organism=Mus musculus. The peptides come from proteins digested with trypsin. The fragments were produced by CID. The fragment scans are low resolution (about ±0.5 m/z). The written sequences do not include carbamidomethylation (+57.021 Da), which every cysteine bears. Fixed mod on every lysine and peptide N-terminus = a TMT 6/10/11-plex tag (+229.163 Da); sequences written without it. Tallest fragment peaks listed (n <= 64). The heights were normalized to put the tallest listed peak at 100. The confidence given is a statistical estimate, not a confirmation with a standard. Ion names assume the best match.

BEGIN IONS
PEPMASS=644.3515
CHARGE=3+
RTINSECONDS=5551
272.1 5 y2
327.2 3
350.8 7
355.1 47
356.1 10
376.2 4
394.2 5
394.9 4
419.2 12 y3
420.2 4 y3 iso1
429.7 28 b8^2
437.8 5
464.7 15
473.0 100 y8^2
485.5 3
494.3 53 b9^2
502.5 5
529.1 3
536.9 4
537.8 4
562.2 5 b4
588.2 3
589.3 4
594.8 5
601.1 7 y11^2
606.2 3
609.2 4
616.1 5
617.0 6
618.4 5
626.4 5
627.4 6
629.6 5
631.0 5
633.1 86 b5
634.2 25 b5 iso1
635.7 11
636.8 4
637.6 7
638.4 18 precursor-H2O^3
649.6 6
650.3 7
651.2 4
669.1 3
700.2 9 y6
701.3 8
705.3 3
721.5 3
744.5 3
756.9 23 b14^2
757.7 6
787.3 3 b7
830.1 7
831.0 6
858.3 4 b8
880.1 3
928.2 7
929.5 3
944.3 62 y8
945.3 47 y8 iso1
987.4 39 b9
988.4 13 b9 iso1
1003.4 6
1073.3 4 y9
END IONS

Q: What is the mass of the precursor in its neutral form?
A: By the relation M = (m/z − 1.00728) × 3, M is 1930.033 Da.

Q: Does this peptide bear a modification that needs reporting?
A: The answer is no.

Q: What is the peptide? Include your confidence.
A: GGAFAPGAEPFPALFPR
ID confidence: 99%
Next best: none found

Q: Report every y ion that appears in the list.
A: y2, y3, y6, y8, y9 and y11.

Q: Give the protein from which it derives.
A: B-cell lymphoma/leukemia 11B (Bcl11b, Q99PV8), residues 641 to 657.